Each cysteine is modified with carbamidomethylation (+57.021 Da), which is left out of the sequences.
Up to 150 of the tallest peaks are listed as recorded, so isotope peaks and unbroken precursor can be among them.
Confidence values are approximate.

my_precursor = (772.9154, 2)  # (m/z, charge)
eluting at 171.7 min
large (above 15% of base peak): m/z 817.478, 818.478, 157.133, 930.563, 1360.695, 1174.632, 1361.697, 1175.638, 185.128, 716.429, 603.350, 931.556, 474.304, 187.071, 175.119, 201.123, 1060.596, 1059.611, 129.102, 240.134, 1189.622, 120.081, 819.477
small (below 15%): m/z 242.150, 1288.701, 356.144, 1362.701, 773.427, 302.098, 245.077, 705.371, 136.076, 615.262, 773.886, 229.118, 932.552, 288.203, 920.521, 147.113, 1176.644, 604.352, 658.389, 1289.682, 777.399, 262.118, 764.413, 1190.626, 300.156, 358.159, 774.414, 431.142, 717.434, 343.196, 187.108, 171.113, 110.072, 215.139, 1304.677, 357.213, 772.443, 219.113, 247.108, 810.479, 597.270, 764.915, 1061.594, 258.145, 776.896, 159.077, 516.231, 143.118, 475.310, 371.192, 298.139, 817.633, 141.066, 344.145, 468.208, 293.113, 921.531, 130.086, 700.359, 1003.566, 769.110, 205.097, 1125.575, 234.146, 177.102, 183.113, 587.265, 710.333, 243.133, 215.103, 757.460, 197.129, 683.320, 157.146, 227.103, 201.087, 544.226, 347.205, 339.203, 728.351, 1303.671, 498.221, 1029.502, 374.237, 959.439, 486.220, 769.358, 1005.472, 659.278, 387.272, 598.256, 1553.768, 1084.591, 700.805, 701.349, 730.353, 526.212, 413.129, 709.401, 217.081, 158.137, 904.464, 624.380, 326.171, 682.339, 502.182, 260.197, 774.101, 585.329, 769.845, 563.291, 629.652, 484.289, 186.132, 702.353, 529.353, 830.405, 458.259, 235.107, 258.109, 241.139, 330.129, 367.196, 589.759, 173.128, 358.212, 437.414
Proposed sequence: ALGEDEITLESVLR - 99%
Modified residues: none; Elemental formula: C66H113N17O25; Calculated monoisotopic mass: 1543.8094 Da; Explained intensity: 60%; Bond coverage: 12 of 13; Protein: Protein ELYS (AHCTF1, Q8WYP5); Residues: 22-35; Protein's organism: Homo sapiens; Residues the ladder does not order: A1-L2
Fragment assignments: y1 175.119, y2 288.203, y3 387.272, y4 474.304, y5 603.350, y6 716.429, y7 817.478, y8 930.563, y9 1059.611, y10 1174.632, y11 1303.671, y12 1360.695, b2 185.128, b3 242.150, b4 371.192, b5 486.220, b6 615.262, b7 728.351, b5-H2O 468.208, b7-H2O 710.333, a2 157.133, a4 343.196, a6 587.265, LG-CO internal 143.118, GE-CO internal 159.077, LG internal 171.113, GE internal 187.071, SV internal 187.108, IT-H2O internal 197.129, IT internal 215.139, ES internal 217.081, EI internal 243.133, ED internal 245.077, LGE internal 300.156, GED internal 302.098, DEI internal 358.159, GEDE internal 431.142, a2 iso1 158.137, b2 iso1 186.132, y4 iso1 475.310, y5 iso1 604.352, y6 iso1 717.434, y7 iso1 818.478, y7 iso2 819.477, y10 iso1 1175.638, y10 iso2 1176.644, y12 iso1 1361.697, y12 iso2 1362.701

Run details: The sample analysed here came from Homo sapiens. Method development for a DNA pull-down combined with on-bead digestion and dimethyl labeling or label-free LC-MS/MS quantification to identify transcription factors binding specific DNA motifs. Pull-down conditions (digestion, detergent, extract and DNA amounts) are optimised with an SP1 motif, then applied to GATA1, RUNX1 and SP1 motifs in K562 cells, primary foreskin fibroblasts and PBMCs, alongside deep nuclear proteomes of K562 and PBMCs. Conditions of this sample: material: peripheral blood mononuclear cell nuclear extract; treatment: none (nuclear proteome); extract: nuclear extract, FASP digest; method: label-free, SAX fractionation; fraction: SAX pH 3. Fragmentation type: HCD.